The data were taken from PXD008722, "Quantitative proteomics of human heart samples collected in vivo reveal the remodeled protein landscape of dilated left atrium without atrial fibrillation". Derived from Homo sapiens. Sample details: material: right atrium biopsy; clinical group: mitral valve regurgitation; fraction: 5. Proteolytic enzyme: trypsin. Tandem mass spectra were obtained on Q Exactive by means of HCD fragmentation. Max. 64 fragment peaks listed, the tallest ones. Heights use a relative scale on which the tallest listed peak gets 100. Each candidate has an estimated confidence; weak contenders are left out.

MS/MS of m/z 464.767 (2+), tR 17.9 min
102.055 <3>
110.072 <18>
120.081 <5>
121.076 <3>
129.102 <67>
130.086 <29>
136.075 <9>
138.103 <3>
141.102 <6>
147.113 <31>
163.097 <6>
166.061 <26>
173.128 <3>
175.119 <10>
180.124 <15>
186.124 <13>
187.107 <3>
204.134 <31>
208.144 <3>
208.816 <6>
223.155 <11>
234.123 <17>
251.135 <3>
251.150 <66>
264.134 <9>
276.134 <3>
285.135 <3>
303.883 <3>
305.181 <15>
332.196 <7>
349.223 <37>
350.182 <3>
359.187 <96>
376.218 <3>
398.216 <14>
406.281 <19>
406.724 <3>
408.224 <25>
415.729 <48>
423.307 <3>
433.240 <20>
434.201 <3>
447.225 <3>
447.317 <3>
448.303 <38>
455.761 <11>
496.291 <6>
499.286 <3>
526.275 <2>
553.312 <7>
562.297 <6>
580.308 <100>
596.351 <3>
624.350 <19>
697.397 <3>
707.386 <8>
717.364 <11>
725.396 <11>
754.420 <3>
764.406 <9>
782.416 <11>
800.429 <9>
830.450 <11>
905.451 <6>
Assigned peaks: y1 +K 147.11, y2 +G 204.13, y3 +T 305.18, y4 +A 376.22, y5 +G 433.24, y8^2 +Q[Deamidated]PR 408.22, b4 496.29, b5 +G 553.31, b6 +A 624.35, b7 +T 725.40, b8 +G 782.42, y1-H2O 129.10, y1-NH3 130.09, y2-H2O 186.12, y2-NH3 187.11, y4-NH3 359.19, b7-H2O 707.39, b8-H2O 764.41, a6 596.35, a7 697.40, a8 754.42, p-H2O^2 455.76
Putative IDs:
  LQ[Deamidated]PRGATGK	0.70
  LQ[Deamidated]PRGAGTK	0.05
The order of two neighbouring residues is in doubt.